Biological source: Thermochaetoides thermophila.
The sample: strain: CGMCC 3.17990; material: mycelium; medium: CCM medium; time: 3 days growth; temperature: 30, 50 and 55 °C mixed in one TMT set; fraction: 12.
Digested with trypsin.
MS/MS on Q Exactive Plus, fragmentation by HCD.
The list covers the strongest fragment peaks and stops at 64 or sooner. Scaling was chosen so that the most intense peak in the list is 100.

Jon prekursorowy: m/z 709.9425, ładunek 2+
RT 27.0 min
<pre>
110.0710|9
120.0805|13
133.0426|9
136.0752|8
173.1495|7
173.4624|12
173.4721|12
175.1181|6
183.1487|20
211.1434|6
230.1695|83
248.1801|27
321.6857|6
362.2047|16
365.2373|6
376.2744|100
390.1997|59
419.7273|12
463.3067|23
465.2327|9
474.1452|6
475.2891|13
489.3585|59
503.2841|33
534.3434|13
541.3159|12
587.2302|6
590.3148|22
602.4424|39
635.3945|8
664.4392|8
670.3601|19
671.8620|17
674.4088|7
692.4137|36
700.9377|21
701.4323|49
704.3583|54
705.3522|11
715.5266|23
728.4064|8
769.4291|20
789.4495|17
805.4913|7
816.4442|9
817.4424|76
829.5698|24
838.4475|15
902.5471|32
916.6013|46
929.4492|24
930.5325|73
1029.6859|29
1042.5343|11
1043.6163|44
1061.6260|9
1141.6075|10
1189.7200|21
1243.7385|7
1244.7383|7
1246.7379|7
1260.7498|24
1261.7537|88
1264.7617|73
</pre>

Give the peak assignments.
376.2744,y1
489.3585,y2
602.4424,y3
715.5266,y4
829.5698,y5
916.6013,y6
1029.6859,y7
390.1997,b1
503.2841,b2
590.3148,b3
704.3583,b4
817.4424,b5
930.5325,b6
1043.6163,b7
362.2047,a1
475.2891,a2
789.4495,a5
700.9377,precursor-18^2
701.4323,precursor-17^2
133.0426,imm C(cam)
230.1695,intact tag

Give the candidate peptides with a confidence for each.
1. [TMT6plex]-C[Carbamidomethyl]LSNLIIK[TMT6plex] (prob. 99%)

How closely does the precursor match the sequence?
The error is -2.0 ppm, given a calculated m/z of 709.9439.

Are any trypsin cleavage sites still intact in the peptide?
There are none.

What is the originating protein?
MICOS complex subunit MIC10 (CTHT_0022940, G0S4I4, Chaetomium thermophilum), residues 28 to 35.